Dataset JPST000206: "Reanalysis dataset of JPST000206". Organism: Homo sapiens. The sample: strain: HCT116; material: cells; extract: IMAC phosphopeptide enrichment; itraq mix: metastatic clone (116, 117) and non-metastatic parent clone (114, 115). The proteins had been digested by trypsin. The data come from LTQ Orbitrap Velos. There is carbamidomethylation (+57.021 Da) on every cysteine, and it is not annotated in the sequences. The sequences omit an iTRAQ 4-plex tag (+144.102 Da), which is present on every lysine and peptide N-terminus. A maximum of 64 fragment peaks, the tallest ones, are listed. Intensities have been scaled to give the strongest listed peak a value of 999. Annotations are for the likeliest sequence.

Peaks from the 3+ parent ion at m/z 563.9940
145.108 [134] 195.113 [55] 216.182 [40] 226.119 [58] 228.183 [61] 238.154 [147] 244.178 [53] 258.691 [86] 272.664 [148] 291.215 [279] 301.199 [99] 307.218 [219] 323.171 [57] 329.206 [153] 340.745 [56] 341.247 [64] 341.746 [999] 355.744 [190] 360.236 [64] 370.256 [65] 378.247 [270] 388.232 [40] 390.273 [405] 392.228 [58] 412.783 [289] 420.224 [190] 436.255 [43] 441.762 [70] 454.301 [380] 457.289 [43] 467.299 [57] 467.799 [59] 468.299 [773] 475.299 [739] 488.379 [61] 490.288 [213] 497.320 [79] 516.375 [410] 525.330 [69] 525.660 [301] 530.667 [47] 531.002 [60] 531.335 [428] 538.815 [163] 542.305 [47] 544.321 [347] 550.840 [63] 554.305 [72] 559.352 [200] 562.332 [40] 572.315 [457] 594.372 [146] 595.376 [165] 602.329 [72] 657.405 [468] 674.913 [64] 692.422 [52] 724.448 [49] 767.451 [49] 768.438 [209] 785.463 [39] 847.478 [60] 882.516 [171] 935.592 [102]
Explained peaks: 145.11: cleaved tag, 195.11: internal PP, 216.18: a1, 226.12: internal PQ, 238.15: y3++, 244.18: b1, 258.69: b2++, 272.66: y4-H3PO4++, 291.22: y1, 307.22: b3++, 323.17: internal PPQ, 329.21: y5-H3PO4++, 355.74: b4++, 360.24: y2-H2O, 370.26: internal KP, 378.25: y2, 420.22: internal PPPQ, 436.26: internal PPQI, 441.76: y7-H3PO4++, 457.29: y3-H2O, 468.30: b6++, 475.30: y3, 488.38: a2, 490.29: y8-H3PO4++, 516.38: b2, 531.34: prec-H3PO4+++, 538.82: y9-H3PO4++, 544.32: y4-H3PO4, 559.35: b8-H3PO4++, 657.41: y5-H3PO4, 674.91: y10-H3PO4++, 785.46: y6-H3PO4, 882.52: y7-H3PO4, 935.59: b6
Suggested sequence: VKPPPQIS[Phospho]PSK
How sure: very strong
Mods: phosphorylation on S8; Backbone bonds with an ion: 8 of 10; Source protein: BCAS3 microtubule associated cell migration factor (BCAS3, Q9H6U6); Location: 563-573; Species: Homo sapiens; Precursor neutral mass: 1688.960 Da; Order not fixed by the main ion series: P5-Q6, I7-S8